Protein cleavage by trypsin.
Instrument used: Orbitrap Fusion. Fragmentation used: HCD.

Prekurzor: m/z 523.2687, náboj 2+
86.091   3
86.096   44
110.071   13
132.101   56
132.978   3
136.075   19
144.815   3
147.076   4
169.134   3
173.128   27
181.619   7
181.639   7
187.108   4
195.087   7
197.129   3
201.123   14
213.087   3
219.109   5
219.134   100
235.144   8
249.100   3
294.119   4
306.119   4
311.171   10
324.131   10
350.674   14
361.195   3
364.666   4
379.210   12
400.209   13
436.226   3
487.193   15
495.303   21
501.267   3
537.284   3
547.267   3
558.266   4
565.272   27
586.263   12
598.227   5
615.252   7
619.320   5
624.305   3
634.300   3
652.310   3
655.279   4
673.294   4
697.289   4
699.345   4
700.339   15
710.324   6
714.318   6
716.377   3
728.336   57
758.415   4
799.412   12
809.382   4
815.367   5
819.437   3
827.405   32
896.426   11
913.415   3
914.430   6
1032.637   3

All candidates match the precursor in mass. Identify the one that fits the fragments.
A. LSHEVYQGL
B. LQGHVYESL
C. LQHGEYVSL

C, namely LQHGEYVSL. Ion types: b and y; matched: 3 for A, 5 for B and 9 for C.

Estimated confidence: very high
Identified fragments: 132.101 = y1+, 219.134 = y2+, 379.210 = b3+, 436.226 = b4+, 565.272 = b5+, 728.336 = b6+, 364.666 = b6++, 827.405 = b7+, 914.430 = b8+, 201.123 = y2-H2O+, 361.195 = b3-H2O+, 547.267 = b5-H2O+, 710.324 = b6-H2O+, 809.382 = b7-H2O+, 896.426 = b8-H2O+, 700.339 = a6+, 799.412 = a7+, 187.108 = int(VS), 195.087 = int(HG), 306.119 = int(HGE-H2O), 324.131 = int(HGE), 487.193 = int(HGEY), 86.096 = immonium L/I, 110.071 = immonium H, 136.075 = immonium Y